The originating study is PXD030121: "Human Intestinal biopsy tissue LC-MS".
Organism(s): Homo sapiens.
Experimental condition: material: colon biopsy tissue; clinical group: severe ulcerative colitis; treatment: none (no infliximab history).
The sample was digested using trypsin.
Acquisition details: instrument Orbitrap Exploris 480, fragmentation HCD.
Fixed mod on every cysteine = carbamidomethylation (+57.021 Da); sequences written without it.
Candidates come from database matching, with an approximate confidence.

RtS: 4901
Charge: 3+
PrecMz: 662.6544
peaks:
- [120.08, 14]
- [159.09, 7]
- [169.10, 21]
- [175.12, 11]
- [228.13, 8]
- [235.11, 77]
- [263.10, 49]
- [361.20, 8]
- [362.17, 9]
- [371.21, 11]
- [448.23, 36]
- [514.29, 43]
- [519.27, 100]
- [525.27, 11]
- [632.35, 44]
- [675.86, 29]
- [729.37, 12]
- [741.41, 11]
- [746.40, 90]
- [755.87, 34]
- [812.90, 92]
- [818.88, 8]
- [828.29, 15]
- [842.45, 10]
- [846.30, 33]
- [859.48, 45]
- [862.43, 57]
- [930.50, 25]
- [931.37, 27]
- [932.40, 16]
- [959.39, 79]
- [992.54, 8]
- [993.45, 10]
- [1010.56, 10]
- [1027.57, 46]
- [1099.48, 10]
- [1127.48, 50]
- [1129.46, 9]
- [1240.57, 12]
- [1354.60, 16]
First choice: none found